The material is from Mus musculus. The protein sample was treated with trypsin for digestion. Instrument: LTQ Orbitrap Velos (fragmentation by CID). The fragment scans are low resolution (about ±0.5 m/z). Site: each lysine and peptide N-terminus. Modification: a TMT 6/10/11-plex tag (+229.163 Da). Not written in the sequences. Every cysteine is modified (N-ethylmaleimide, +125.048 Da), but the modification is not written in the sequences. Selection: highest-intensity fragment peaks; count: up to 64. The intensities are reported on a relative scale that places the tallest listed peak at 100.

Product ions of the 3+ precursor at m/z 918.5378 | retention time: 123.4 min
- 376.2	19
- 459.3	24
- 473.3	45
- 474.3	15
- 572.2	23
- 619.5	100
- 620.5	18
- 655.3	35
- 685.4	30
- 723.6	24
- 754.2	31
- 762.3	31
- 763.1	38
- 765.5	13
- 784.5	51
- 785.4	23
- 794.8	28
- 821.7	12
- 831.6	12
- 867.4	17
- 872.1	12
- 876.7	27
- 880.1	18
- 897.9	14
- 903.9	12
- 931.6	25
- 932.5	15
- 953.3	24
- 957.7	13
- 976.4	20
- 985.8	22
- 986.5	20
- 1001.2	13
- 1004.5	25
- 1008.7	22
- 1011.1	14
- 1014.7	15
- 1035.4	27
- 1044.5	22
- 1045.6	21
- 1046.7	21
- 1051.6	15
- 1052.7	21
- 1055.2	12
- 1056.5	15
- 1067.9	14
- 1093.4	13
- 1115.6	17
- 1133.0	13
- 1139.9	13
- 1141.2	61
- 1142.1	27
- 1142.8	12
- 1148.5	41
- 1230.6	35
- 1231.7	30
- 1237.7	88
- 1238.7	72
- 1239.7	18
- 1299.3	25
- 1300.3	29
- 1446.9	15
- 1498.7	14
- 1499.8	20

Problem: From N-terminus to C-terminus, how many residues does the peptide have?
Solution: Peptide length = 18 residues.

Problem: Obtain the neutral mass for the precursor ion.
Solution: 2752.592 Da; that is (m/z − 1.00728) times 3.

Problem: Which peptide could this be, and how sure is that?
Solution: NDLIVFLADQSAPYFKPK - near certain

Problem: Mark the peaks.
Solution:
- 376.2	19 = y1
- 459.3	24 = b2
- 473.3	45 = y2
- 474.3	15 = y2+i
- 572.2	23 = b3
- 619.5	100 = y6^2
- 620.5	18 = unassigned
- 655.3	35 = unassigned
- 685.4	30 = b4
- 723.6	24 = b11^2
- 754.2	31 = unassigned
- 762.3	31 = y9^2
- 763.1	38 = unassigned
- 765.5	13 = unassigned
- 784.5	51 = b5
- 785.4	23 = b5+i
- 794.8	28 = unassigned
- 821.7	12 = unassigned
- 831.6	12 = unassigned
- 867.4	17 = unassigned
- 872.1	12 = unassigned
- 876.7	27 = unassigned
- 880.1	18 = b14-H2O^2
- 897.9	14 = unassigned
- 903.9	12 = unassigned
- 931.6	25 = b6
- 932.5	15 = b6+i
- 953.3	24 = unassigned
- 957.7	13 = unassigned
- 976.4	20 = unassigned
- 985.8	22 = y13^2
- 986.5	20 = unassigned
- 1001.2	13 = unassigned
- 1004.5	25 = unassigned
- 1008.7	22 = unassigned
- 1011.1	14 = unassigned
- 1014.7	15 = unassigned
- 1035.4	27 = y14^2
- 1044.5	22 = unassigned
- 1045.6	21 = unassigned
- 1046.7	21 = unassigned
- 1051.6	15 = unassigned
- 1052.7	21 = unassigned
- 1055.2	12 = unassigned
- 1056.5	15 = unassigned
- 1067.9	14 = unassigned
- 1093.4	13 = unassigned
- 1115.6	17 = b8
- 1133.0	13 = unassigned
- 1139.9	13 = unassigned
- 1141.2	61 = b16^2
- 1142.1	27 = unassigned
- 1142.8	12 = unassigned
- 1148.5	41 = y16^2
- 1230.6	35 = b9
- 1231.7	30 = b9+i
- 1237.7	88 = y6
- 1238.7	72 = y6+i
- 1239.7	18 = unassigned
- 1299.3	25 = unassigned
- 1300.3	29 = unassigned
- 1446.9	15 = unassigned
- 1498.7	14 = unassigned
- 1499.8	20 = unassigned

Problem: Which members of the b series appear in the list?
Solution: b2, b3, b4, b5, b6, b8, b9, b11 and b16.